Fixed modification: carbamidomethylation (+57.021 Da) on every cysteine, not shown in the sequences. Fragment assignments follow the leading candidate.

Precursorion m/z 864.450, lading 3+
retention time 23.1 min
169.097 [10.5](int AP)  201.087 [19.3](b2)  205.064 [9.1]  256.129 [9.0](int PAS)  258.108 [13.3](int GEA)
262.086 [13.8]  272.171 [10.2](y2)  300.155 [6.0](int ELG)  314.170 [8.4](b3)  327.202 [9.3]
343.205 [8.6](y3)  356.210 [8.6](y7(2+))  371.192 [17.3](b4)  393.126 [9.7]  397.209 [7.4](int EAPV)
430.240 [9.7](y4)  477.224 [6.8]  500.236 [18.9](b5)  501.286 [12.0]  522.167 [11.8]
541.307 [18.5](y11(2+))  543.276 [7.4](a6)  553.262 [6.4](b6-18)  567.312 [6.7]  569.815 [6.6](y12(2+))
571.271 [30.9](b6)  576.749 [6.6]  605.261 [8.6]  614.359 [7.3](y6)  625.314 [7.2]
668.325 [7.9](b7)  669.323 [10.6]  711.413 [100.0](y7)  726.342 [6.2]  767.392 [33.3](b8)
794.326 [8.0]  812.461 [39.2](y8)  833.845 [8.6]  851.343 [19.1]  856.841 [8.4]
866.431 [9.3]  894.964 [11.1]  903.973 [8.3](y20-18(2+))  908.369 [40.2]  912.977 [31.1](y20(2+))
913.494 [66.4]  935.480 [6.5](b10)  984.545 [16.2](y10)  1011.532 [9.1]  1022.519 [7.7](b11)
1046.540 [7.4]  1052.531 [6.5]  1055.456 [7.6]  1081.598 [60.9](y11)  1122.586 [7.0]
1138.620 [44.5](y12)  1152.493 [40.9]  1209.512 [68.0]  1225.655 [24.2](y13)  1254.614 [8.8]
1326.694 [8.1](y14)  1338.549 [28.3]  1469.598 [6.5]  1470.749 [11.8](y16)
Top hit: AELGEAPVPASVGSTSGPATTPLASAPR (0.99)
Formula: C111H183N31O40; Monoisotopic mass: 2590.3239 Da; Intensity explained: 57%; Bond coverage: 21 of 27; From protein: Splicing factor 1 (SF1, Q15637); Location: 318-345; Protein's organism: Homo sapiens; Precursor neutral mass: 2590.328 Da; Stretches of unproven order: A1-E2, P9-A10, G13-S14, A19-T20, L23-A24, P27-R28

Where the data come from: In terms of species, the sample is from Homo sapiens. Sample conditions: run type: fraction series; strain: HEK293; material: cells; fraction: 08. Fragmentation = HCD.